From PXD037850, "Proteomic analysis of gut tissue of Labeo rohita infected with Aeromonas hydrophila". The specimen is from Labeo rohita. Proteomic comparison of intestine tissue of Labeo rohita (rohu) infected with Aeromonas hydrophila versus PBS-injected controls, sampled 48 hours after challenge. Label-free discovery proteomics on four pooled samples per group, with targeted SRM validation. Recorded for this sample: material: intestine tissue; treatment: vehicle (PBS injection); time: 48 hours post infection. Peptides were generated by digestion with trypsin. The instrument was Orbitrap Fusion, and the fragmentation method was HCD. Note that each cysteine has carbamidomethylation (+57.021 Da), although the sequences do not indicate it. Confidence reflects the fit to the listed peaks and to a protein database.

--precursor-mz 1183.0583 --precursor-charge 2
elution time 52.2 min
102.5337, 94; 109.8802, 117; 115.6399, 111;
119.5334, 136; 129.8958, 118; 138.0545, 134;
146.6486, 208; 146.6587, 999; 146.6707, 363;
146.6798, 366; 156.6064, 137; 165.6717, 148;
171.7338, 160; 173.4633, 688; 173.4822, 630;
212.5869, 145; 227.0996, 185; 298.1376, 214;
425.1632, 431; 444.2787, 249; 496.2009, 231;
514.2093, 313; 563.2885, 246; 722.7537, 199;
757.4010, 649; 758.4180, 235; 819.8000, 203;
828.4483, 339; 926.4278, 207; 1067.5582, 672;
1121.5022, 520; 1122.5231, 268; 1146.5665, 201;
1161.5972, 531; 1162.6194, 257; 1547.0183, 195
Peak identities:
* 227.0996 = b2
* 298.1376 = internal APE
* 425.1632 = b4-18
* 444.2787 = y4
* 496.2009 = b5-18
* 514.2093 = b5
* 757.4010 = y7
* 828.4483 = y8
* 926.4278 = y19^2+
* 1067.5582 = y11
Likeliest peptide: EPTDAPEASAAEEPAAAPESPVTK (confidence 0.90)
Theoretical neutral mass: 2364.0969 Da | Precursor mass error: +2.2 ppm | Intensity explained: 32% | Bonds covered: 6 of 23 | Protein: Calphotin-like isoform X1 (ROHU_010073, A0A498LYL1) | Species: Labeo rohita | Order not fixed by the main ion series: E1-P2, T3-A5, P6-E13, P14-A16, P18-S20, P21-K24